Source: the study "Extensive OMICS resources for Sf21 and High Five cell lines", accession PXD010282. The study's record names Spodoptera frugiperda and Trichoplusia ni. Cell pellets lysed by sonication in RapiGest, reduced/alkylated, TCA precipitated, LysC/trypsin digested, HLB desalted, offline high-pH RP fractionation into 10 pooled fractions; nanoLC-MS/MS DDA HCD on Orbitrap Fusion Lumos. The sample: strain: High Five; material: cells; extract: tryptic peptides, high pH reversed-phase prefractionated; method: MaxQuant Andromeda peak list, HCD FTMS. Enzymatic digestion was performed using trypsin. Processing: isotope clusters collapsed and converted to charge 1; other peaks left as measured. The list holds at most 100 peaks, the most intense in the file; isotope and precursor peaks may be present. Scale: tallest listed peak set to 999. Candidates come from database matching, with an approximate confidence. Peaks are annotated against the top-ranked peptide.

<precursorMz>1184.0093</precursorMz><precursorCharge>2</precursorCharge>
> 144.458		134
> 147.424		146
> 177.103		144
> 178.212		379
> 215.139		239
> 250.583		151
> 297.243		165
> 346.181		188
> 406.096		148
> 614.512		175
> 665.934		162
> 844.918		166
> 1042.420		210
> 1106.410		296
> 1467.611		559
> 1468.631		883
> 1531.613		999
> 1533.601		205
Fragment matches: 1531.61 [y13]; 215.14 [b2 +TI]; 346.18 [b3 +M]
Best match: TIMVNYNPETVSTDYDM(+15.99)SDR [tentative, 60%]; or something else [tentative, 40%]
Measured neutral mass: 2366.004 Da